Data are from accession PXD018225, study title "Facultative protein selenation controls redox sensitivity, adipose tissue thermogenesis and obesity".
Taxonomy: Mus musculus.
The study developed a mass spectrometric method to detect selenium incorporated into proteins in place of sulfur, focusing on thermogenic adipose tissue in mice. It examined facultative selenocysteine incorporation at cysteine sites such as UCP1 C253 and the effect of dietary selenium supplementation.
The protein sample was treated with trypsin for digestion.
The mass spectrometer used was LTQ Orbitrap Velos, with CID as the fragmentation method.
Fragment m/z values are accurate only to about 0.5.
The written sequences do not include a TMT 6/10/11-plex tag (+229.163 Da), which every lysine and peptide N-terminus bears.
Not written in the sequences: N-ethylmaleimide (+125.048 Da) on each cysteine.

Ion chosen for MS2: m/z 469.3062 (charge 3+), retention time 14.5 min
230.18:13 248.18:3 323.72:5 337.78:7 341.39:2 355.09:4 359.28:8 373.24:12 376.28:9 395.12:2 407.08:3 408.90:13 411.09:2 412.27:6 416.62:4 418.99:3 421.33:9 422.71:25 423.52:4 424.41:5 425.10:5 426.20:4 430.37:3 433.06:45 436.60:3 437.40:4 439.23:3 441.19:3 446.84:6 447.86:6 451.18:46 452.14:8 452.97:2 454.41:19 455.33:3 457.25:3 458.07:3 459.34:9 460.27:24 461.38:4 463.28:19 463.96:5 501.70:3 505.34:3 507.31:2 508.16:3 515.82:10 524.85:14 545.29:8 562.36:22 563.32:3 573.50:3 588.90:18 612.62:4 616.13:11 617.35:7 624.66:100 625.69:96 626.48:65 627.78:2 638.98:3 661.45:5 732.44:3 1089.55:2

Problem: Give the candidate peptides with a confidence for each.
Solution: SKAVGEK
ID confidence: 0.99
Alternatives: n/a

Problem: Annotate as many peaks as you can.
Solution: 376.28 is y1 +K; 505.34 is y2 +E; 562.36 is y3 +G; 661.45 is y4 +V; 732.44 is y5 +A; 373.24 is b3++ +SKA; 422.71 is b4++ +V; 451.18 is b5++ +G; 515.82 is b6++ +E; 359.28 is y1-NH3; 545.29 is y6++ or y3-NH3; 463.28 is precursor-H2O+++; 563.32 is y3 M+1

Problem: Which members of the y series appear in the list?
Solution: y1, y2, y3, y4 and y5.

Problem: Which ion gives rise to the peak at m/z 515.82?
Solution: m/z 515.82 is b6++: the first 6 residues (SKAVGE), charge 2+.

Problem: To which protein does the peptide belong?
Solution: NADH dehydrogenase [ubiquinone] 1 alpha subcomplex subunit 9, mitochondrial (Ndufa9, Q9DC69), residues 183 to 189.